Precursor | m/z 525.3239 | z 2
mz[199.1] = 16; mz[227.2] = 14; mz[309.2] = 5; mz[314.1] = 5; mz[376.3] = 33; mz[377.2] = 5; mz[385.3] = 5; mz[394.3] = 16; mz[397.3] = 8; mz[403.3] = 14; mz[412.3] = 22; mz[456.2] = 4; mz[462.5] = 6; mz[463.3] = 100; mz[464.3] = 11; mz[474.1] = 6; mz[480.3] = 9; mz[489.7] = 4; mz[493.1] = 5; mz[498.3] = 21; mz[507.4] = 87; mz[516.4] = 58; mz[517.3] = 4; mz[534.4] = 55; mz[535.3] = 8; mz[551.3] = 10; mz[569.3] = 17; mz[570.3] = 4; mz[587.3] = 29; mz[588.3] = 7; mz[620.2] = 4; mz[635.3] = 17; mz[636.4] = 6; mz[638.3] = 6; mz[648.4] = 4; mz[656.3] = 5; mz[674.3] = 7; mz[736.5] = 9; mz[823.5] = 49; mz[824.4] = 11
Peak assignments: 376.3 [y1 +K[+229.1629]]; 463.3 [y2 +S]; 534.4 [y3 +A]; 635.3 [y4 +T]; 736.5 [y5 +T]; 823.5 [y6 +S]; 412.3 [y6(2+)]; 227.2 [b2 +II]; 314.1 [b3 +S]; 587.3 [b6 +TTA]; 674.3 [b7 +S]; 309.2 [y4-18(2+)]; 403.3 [y6-18(2+)]; 397.3 [b4-18]; 498.3 [b5-18]; 569.3 [b6-18]; 656.3 [b7-18]; 199.1 [a2]; 377.2 [y1 M+1]; 464.3 [y2 M+1]; 535.3 [y3 M+1]; 570.3 [b6-18 M+1]; 588.3 [b6 M+1]; 636.4 [y4 M+1]; 824.4 [y6 M+1]
Top hit: IISTTASK[+229.1629]
Estimated confidence: very strong, 99%
Formula: C43[13C]4H85N10[15N]O15
Share of listed intensity explained: 68%
Bond coverage: 6 of 7
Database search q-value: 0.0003
Protein's organism: Homo sapiens
Precursor neutral mass: 1048.633 Da

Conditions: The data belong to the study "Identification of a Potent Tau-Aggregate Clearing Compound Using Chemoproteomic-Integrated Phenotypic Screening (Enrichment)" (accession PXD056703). The sample under study is from Homo sapiens. Proteins were cut into peptides with trypsin. Which instrument and fragmentation? Orbitrap Fusion Lumos and CID. Fragments were measured at unit resolution, so match them within 0.5 m/z.